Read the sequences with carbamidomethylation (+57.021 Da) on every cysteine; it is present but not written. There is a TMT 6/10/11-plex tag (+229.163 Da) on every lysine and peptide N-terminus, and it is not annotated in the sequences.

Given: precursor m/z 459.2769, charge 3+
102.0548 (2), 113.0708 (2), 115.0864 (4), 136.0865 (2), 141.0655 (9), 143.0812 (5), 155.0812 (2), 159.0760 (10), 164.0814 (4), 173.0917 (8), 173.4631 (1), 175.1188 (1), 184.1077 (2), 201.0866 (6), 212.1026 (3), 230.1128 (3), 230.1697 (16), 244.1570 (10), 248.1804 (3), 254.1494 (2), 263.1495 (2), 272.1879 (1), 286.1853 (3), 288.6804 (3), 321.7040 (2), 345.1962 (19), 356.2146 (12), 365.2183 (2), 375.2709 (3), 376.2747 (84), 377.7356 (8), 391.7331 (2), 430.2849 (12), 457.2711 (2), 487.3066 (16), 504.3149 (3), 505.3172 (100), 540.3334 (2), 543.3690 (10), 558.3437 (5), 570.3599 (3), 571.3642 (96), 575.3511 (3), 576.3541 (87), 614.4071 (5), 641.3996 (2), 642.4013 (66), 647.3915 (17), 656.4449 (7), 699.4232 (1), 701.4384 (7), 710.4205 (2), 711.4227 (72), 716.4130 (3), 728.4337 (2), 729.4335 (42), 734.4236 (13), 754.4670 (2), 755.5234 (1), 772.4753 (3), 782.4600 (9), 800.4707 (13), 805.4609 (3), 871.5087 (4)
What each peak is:
| m/z | ion |
|---|---|
| 505.3172 | y2 |
| 571.3642 | b3 |
| 576.3541 | y3 |
| 376.2747 | y1 |
| 711.4227 | b5-H2O |
| 642.4013 | b4 |
| 729.4335 | b5 |
| 345.1962 | b1 |
| 647.3915 | y4 |
| 230.1697 | whole tag |
| 487.3066 | y2-H2O |
| 734.4236 | y5 |
| 800.4707 | b6 |
| 430.2849 | a2 |
| 244.1570 | y2-H2O(2+) |
| 543.3690 | a3 |
| 159.0760 | AS internal |
| 782.4600 | b6-H2O |
| 141.0655 | AS-H2O internal |
| 173.0917 | AE-CO internal |
| 701.4384 | a5 |
| 201.0866 | AE internal |
| 558.3437 | y3-H2O |
| 143.0812 | AA internal |
| 614.4071 | a4 |
| 115.0864 | AA-CO internal |
| 871.5087 | b7 |
| 288.6804 | y3(2+) |
| 772.4753 | a6 |
| 230.1128 | ASA internal |
| 212.1026 | ASA-H2O internal |
| 716.4130 | y5-H2O |
| 805.4609 | y6 |
| 102.0548 | E immonium |
Peptide matches:
- DLLASAAEK, very high
Mods: only the fixed ones
Chemical formula: C55[13C]8H108N12[15N]2O19
Precursor mass error: -2.6 ppm
Source protein: serine--tRNA ligase (CTHT_0028030, G0S7G2)
Position in protein: 79-87
Taxon: Chaetomium thermophilum
Measured neutral mass: 1374.809 Da

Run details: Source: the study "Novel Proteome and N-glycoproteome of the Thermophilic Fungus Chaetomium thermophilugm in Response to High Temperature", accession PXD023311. The material is from Thermochaetoides thermophila. Conditions of this sample: strain: CGMCC 3.17990; material: mycelium; medium: CCM medium; time: 3 days growth; temperature: 30, 50 and 55 °C mixed in one TMT set; fraction: 18. Digestion: trypsin. Mass spectrometer: Q Exactive Plus. Fragmentation method: HCD.